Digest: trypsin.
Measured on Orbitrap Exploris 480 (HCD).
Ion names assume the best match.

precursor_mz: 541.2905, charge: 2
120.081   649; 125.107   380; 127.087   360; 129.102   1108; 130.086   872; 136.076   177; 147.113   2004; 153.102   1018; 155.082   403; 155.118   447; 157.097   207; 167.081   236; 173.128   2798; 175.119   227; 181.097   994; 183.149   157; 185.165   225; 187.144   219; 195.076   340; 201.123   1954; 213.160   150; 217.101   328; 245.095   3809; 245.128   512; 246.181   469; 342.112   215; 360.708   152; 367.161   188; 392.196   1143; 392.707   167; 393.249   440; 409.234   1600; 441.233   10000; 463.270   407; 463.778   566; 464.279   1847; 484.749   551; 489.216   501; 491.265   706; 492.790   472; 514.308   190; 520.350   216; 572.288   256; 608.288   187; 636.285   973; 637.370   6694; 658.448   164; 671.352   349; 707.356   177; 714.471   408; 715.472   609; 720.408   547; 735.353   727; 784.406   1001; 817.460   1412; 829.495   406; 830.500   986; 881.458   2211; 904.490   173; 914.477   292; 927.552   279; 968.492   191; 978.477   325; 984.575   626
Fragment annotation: 147.113 is y1, 246.181 is y2, 393.249 is y3, 637.370 is y5, 784.406 is y6, 392.707 is y6²⁺, 881.458 is y7, 441.233 is y7²⁺, 968.492 is y8, 484.749 is y8²⁺, 201.123 is b2, 129.102 is y1-H2O, 130.086 is y1-NH3, 720.408 is y6-CH4SO, 360.708 is y6-CH4SO²⁺, 817.460 is y7-CH4SO, 409.234 is y7-CH4SO²⁺, 904.490 is y8-CH4SO, 173.128 is a2, 217.101 is PM[Oxidation]-CO internal, 245.095 is PM[Oxidation] internal, 245.128 is PF internal, 392.196 is PFF internal, 489.216 is PM[Oxidation]PF internal, 491.265 is PFFV internal, 636.285 is PM[Oxidation]PFF internal, 735.353 is PM[Oxidation]PFFV internal, 120.081 is immonium F
First choice: LSPM[Oxidation]PFFVK, very strong, 99%
PTMs: oxidation on M4 | Molecular formula: C53H80N10O12S | Precursor mass error: -1.2 ppm | Matched intensity: 75% | Bonds covered: 7 of 8 | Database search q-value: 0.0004 | Residues whose order the peaks leave open: P5-F6